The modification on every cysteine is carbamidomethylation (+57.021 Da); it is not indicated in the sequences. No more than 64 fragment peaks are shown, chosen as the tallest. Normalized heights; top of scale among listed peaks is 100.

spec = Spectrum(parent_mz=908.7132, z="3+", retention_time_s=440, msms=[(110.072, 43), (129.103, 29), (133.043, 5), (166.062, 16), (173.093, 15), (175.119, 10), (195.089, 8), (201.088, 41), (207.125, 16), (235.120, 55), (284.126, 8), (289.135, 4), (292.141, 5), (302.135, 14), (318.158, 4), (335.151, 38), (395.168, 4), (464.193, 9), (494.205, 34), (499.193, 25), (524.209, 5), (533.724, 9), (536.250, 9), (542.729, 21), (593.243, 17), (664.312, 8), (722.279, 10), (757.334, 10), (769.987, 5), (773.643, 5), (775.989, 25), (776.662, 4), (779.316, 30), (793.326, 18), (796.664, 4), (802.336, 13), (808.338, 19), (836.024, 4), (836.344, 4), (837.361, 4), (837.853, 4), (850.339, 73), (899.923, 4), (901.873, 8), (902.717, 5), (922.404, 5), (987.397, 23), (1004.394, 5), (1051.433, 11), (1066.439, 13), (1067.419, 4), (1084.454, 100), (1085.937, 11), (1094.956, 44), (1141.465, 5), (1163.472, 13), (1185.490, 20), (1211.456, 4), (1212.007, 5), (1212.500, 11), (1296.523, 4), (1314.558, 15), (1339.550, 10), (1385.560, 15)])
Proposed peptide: AETPHGAEEECKAETPHGAEEECR
Match confidence: 99%
Modifications: only the fixed ones
Error: -0.4 ppm
Matched intensity: 81%
Backbone bonds with an ion: 20 of 23
Taxon: Homo sapiens
Precursor neutral mass: 2723.118 Da
Order taken from the database: A1-E2, G6-A7
Annotated peaks:
- imm(H), 110.072
- imm(C(cam)), 133.043
- a2, 173.093
- y1, 175.119
- int HG, 195.089
- b2, 201.088
- int PH-CO, 207.125
- int PH, 235.120
- b3-H2O, 284.126
- int CK, 289.135
- int PHG, 292.141
- b3, 302.135
- y2, 335.151
- int HGAE, 395.168
- y3, 464.193
- y8^2, 494.205
- y9-H2O^2, 533.724
- b5, 536.250
- y9^2, 542.729
- y4, 593.243
- b7, 664.312
- y5, 722.279
- y13^2, 757.334
- y6, 793.326
- y21^3, 808.338
- y14^2, 837.361
- y7, 850.339
- y15^2, 901.873
- precursor-H2O^3, 902.717
- b9, 922.404
- y8, 987.397
- b10, 1051.433
- b20^2, 1066.439
- y9-NH3, 1067.419
- y9, 1084.454
- y19-H2O^2, 1085.937
- y19^2, 1094.956
- y20^2, 1163.472
- y10, 1185.490
- b11, 1211.456
- y21^2, 1212.007
- y21^2 iso1, 1212.500
- y11-H2O, 1296.523
- y11, 1314.558
- b12, 1339.550
- y12, 1385.560

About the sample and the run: Organism(s): Homo sapiens. Recorded for this sample: strain: SW480; material: cells; health: colon carcinoma; treatment: KP1339; extract: cytoplasmic fraction; method: Q Exactive shotgun proteomics. Enzyme: trypsin. Peptides were fragmented with HCD.